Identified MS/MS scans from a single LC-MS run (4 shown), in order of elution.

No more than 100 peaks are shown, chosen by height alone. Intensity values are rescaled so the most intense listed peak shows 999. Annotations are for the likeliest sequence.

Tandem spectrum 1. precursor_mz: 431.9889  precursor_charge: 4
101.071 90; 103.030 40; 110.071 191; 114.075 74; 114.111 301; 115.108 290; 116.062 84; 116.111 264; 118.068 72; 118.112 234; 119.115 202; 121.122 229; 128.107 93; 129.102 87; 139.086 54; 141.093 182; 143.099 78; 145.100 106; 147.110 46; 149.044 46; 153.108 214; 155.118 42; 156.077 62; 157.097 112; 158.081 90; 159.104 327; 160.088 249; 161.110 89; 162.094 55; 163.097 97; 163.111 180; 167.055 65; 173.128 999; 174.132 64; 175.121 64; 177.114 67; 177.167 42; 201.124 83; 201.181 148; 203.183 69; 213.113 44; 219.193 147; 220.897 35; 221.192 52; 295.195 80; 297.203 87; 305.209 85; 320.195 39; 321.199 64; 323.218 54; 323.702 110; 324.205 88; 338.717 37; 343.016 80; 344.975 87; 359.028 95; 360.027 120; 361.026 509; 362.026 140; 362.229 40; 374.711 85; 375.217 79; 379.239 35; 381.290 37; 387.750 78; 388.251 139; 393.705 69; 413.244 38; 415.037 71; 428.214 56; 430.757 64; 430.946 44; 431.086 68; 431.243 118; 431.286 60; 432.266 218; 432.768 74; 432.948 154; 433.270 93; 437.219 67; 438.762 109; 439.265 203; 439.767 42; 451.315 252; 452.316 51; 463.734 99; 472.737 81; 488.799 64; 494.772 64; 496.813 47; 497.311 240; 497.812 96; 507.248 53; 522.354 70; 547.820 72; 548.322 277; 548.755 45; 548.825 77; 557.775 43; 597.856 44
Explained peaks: 110.071 = Imm-H | 114.111 = reporter | 115.108 = reporter | 116.111 = reporter | 118.112 = reporter | 119.115 = reporter | 121.122 = reporter | 297.203 = y(3)++ | 305.209 = intact tag | 338.717 = y(4)-H2O++ | 393.705 = b(5)++ | 428.214 = b(6)-H2O++ | 437.219 = b(6)++ | 451.315 = y(1) | 452.316 = y(1) iso1 | 463.734 = b(7)-H2O++ | 472.737 = b(7)++ | 507.248 = b(8)-H2O++ | 522.354 = y(2) | 557.775 = b(9)-H2O++
Putative peptide: [iTRAQ8plex]-EASGHSASTAAK[iTRAQ8plex]
Confidence: probable
Chemical formula: C58[13C]14H121N21[15N]2O25 | Precursor error: -2.9 ppm | Explained intensity: 24% | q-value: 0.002

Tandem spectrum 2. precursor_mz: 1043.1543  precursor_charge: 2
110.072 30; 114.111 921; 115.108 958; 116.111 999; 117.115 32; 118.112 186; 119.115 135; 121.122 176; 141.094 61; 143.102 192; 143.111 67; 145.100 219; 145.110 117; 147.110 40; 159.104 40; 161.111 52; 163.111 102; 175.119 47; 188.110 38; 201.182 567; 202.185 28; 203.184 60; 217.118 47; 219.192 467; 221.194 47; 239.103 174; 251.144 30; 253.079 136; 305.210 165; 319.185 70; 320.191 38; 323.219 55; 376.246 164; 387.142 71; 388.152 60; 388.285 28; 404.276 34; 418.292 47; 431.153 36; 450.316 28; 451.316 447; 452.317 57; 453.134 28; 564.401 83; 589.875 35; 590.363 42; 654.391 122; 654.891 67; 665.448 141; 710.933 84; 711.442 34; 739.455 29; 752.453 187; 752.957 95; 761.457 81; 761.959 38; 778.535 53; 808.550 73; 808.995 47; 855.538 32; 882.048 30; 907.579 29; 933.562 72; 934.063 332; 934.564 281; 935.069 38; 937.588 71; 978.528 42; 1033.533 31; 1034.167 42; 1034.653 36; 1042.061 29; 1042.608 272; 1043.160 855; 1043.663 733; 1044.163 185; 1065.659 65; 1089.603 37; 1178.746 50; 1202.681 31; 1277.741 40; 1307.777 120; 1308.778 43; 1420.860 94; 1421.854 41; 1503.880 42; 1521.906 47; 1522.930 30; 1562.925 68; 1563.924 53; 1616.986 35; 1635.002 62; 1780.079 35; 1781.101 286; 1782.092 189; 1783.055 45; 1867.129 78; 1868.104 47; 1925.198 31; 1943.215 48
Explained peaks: 114.111 = reporter | 115.108 = reporter | 116.111 = reporter | 117.115 = reporter | 118.112 = reporter | 119.115 = reporter | 121.122 = reporter | 305.210 = intact tag | 376.246 = b(1) | 451.316 = y(1) | 452.317 = y(1) iso1 | 564.401 = y(2) | 589.875 = b(5)++ | 654.391 = b(6)++ | 654.891 = b(6)++ iso1 | 665.448 = y(3) | 710.933 = b(7)++ | 752.453 = b(8)-H2O++ | 752.957 = b(8)-H2O++ iso1 | 761.457 = b(8)++ | 761.959 = b(8)++ iso1 | 778.535 = y(4) | 808.550 = b(2) | 808.995 = b(9)-H2O++ | 855.538 = y(9)++ | 907.579 = y(5) | 937.588 = b(3) | 1034.167 = parent-H2O++ | 1034.653 = parent-NH3++ | 1043.160 = parent++ | 1043.663 = parent++ iso1 | 1044.163 = parent++ iso2 | 1065.659 = b(4) | 1178.746 = b(5) | 1277.741 = y(8) | 1307.777 = b(6) | 1308.778 = b(6) iso1 | 1420.860 = b(7) | 1421.854 = b(7) iso1 | 1503.880 = b(8)-H2O | 1521.906 = b(8) | 1616.986 = b(9)-H2O | 1635.002 = b(9)
Putative peptide: [iTRAQ8plex]-AK[iTRAQ8plex]EQLEITIK[iTRAQ8plex]
Confidence: secure
Chemical formula: C73[13C]21H165N22[15N]3O26 | Precursor error: -1.6 ppm | Explained intensity: 60% | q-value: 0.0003

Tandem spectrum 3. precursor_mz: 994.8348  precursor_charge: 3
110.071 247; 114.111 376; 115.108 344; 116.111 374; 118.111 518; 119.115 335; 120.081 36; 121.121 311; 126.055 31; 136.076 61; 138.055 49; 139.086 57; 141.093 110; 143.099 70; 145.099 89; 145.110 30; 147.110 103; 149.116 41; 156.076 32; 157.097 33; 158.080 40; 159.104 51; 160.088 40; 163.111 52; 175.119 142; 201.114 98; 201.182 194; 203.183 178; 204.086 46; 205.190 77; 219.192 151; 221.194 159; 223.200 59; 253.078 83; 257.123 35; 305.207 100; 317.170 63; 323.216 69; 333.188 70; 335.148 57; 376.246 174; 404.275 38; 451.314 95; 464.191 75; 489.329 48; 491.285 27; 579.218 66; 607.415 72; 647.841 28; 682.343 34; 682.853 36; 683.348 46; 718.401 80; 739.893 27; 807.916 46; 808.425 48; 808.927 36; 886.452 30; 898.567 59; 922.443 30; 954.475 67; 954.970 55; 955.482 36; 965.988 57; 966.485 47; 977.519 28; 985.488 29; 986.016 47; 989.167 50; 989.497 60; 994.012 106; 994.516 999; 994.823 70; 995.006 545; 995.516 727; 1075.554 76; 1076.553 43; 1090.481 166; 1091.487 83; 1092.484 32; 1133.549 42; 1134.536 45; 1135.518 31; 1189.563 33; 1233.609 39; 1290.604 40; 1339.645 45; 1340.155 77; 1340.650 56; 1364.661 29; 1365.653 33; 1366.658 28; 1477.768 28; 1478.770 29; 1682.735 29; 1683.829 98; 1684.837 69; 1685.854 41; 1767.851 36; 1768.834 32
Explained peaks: 110.071 = Imm-H | 114.111 = reporter | 115.108 = reporter | 116.111 = reporter | 118.111 = reporter | 119.115 = reporter | 121.121 = reporter | 136.076 = Imm-Y | 376.246 = b(1) | 451.314 = y(1) | 489.329 = b(2) | 607.415 = y(2) | 718.401 = b(4) | 954.475 = y(12)++ | 954.970 = y(12)++ iso1 | 1075.554 = b(7) | 1076.553 = b(7) iso1
Putative peptide: [iTRAQ8plex]-AINDLEDHYGQEWTFHDRK[iTRAQ8plex]
Confidence: secure
Chemical formula: C119[13C]14H196N36[15N]2O40 | Precursor error: -1.9 ppm | Explained intensity: 32% | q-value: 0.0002

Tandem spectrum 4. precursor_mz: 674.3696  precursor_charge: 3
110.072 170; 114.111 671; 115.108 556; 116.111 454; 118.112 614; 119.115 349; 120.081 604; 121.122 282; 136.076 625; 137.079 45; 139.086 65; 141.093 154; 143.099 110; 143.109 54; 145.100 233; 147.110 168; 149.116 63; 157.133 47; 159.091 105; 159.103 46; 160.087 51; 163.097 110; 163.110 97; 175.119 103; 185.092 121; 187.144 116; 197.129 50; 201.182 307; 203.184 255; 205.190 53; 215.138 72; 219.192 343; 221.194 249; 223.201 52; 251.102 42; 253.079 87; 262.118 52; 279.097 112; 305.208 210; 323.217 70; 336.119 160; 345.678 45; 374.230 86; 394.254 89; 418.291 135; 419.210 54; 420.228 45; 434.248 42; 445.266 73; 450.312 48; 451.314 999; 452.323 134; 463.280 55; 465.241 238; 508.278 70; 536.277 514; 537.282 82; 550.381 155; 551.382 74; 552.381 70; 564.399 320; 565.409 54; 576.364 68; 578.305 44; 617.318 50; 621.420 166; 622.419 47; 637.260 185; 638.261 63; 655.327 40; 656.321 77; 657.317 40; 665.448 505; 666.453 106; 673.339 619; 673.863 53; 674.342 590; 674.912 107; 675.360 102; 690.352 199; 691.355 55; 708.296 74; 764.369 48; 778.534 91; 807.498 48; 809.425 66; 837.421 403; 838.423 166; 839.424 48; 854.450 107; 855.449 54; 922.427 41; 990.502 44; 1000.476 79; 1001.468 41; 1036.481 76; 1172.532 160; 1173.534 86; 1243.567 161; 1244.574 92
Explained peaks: 114.111 = reporter | 115.108 = reporter | 116.111 = reporter | 118.112 = reporter | 119.115 = reporter | 121.122 = reporter | 136.076 = Imm-Y | 137.079 = Imm-Y iso1 | 336.119 = internal-YGD | 451.314 = y(1) | 465.241 = b(1) | 508.278 = a(2) | 536.277 = b(2) | 537.282 = b(2) iso1 | 564.399 = y(2) | 637.260 = internal-PGFYGD | 638.261 = internal-PGFYGD iso1 | 665.448 = y(3) | 666.453 = y(3) iso1 | 690.352 = b(4) | 691.355 = b(4) iso1 | 778.534 = y(4) | 809.425 = a(5) | 837.421 = b(5) | 838.423 = b(5) iso1 | 839.424 = b(5) iso2 | 1000.476 = b(6) | 1172.532 = b(8) | 1173.534 = b(8) iso1 | 1243.567 = b(9) | 1244.574 = b(9) iso1
Putative peptide: [iTRAQ8plex]-C[Carbamidomethyl]APGFYGDAITLK[iTRAQ8plex]
Confidence: secure
Chemical formula: C78[13C]14H145N21[15N]2O25S | Precursor error: -2.1 ppm | Explained intensity: 51% | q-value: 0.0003

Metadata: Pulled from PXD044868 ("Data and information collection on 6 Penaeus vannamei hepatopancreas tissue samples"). Material from Penaeus vannamei was analysed. Experimental condition: material: hepatopancreas; treatment: white spot syndrome virus infection; time: 12 h post infection. Proteolysis: trypsin. Measurements were performed with Q Exactive HF as the instrument.